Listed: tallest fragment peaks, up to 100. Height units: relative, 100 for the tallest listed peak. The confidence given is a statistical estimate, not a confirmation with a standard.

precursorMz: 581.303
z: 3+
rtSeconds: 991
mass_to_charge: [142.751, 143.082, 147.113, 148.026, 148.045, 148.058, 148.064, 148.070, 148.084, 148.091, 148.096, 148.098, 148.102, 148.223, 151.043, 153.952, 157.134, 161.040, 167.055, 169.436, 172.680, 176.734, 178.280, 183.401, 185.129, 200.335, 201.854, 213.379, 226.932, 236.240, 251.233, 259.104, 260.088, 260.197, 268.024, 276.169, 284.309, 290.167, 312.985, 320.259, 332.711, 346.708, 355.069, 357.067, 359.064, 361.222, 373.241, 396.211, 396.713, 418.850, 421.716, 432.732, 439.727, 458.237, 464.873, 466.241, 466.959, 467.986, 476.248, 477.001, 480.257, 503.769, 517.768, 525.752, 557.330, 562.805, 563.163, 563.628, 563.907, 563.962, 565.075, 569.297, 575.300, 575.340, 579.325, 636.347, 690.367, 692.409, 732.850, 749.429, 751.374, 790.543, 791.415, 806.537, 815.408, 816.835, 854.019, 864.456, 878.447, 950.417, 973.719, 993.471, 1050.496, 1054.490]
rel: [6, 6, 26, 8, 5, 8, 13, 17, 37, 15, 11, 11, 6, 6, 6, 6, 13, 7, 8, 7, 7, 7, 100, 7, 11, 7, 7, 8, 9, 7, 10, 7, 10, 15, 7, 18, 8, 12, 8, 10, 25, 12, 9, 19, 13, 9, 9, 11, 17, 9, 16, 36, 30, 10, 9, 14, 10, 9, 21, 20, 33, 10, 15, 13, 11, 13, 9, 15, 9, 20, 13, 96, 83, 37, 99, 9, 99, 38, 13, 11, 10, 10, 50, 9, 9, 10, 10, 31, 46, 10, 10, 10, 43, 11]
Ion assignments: y(1) +K (147.113), y(2) +L (260.197), y(5) +ESV (575.340), y(6) +D (690.367), y(7) +T (791.415), y(7)²⁺ (396.211), y(8) +S (878.447), y(8)²⁺ (439.727), y(9) +D (993.471), y(10) +G (1050.496), y(10)²⁺ (525.752), b(2) +IA (185.129), b(5) +SHA (480.257), b(6) +V (579.325), b(6)²⁺ (290.167), b(7) +I (692.409), b(7)²⁺ (346.708), b(8) +G (749.429), b(9) +D (864.456), b(9)²⁺ (432.732), b(10)²⁺ +S (476.248), y(5)-H2O (557.330), b(11)-H2O²⁺ (517.768), b(15)-H2O²⁺ (732.850), a(2) (157.134), p-H2O³⁺ (575.300), int GDS (260.088)
Best match: IASHAVIGDSTDESVLK, probability 99%
Modifications: none
Chemical formula: C74H124N20O28
Monoisotopic mass: 1740.8894 Da
Intensity explained: 48%
Backbone bonds with an ion: 11 of 16
Species: Bacillus subtilis
Measured neutral mass: 1740.887 Da

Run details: Biological source: Bacillus subtilis subsp. subtilis str. 168. Recorded for this sample: strain: 168; material: cells, soluble proteome; treatment: in-cell crosslinking with DSSO; extract: crosslinked peptides enriched by cation exchange and size exclusion chromatography. The protease here was trypsin. The mass spectrometer used for acquisition was Orbitrap Fusion Lumos.